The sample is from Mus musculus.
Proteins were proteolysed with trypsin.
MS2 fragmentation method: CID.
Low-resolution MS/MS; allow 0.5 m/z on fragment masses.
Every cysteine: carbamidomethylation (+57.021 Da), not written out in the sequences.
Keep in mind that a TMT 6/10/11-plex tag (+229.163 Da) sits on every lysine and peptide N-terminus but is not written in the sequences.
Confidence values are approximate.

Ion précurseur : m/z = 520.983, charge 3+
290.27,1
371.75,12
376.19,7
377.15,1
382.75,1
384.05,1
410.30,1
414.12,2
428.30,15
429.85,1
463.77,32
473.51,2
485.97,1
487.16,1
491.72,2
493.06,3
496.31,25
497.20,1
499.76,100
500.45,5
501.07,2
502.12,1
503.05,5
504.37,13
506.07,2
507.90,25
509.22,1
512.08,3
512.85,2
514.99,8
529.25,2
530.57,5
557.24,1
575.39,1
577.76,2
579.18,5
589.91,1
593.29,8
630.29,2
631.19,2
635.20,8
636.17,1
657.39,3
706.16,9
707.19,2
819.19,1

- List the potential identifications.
  VLHYLAMQK (near certain)

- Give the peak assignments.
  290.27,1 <?>
371.75,12 <b4++>
376.19,7 <y1>
377.15,1 <y1 iso1>
382.75,1 <?>
384.05,1 <?>
410.30,1 <?>
414.12,2 <?>
428.30,15 <b5++>
429.85,1 <?>
463.77,32 <b6++>
473.51,2 <?>
485.97,1 <?>
487.16,1 <?>
491.72,2 <y6++>
493.06,3 <?>
496.31,25 <?>
497.20,1 <?>
499.76,100 <?>
500.45,5 <?>
501.07,2 <?>
502.12,1 <?>
503.05,5 <?>
504.37,13 <y2>
506.07,2 <?>
507.90,25 <?>
509.22,1 <?>
512.08,3 <?>
512.85,2 <?>
514.99,8 <precursor-H2O+++>
529.25,2 <?>
530.57,5 <?>
557.24,1 <?>
575.39,1 <?>
577.76,2 <?>
579.18,5 <b3>
589.91,1 <?>
593.29,8 <b8++>
630.29,2 <?>
631.19,2 <?>
635.20,8 <y3>
636.17,1 <y3 iso1>
657.39,3 <?>
706.16,9 <y4>
707.19,2 <y4 iso1>
819.19,1 <?>